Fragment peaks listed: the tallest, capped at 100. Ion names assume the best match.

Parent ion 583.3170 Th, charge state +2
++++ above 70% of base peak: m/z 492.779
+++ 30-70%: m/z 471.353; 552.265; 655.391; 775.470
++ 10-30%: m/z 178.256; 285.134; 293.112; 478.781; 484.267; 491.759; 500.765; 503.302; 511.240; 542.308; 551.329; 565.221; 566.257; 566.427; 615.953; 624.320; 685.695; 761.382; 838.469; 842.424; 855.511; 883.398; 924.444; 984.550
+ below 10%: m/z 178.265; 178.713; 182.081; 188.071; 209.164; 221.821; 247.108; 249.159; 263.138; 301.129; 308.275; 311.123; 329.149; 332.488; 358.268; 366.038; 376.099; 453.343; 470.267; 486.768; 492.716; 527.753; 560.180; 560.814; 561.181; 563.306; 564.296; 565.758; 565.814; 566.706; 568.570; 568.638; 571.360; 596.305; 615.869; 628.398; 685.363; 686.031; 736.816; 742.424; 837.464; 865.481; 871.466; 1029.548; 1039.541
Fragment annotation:
y(1)+	182.081
y(2)+	311.123
y(4)+	511.240
y(5)+	624.320
y(6)+	761.382
y(7)+	924.444
b(4)+	542.308
b(5)+	655.391
b(6)+	742.424
b(7)+	855.511
b(8)+	984.550
b(8)++	492.779
y(2)-H2O+	293.112
b(8)-NH3++	484.267
First choice: KIYHISLEY
Conf.: 99%
Alternative assignments: nothing close
PTMs: none | Bond coverage: 7 of 8 | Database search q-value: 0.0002 | Protein: mRNA (2'-O-methyladenosine-N(6)-)-methyltransferase (PCIF1, Q9H4Z3) | Location: 363-371 | Taxon: Homo sapiens

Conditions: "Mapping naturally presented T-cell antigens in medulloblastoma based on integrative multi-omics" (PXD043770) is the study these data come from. Species: Homo sapiens. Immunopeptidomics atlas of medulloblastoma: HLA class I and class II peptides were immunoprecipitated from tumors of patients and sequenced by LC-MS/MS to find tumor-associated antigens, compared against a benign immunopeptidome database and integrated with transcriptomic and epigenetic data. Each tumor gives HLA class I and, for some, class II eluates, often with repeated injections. Protease: none. The peptide ions were fragmented by CID; the mass spectrometer was Orbitrap Fusion Lumos.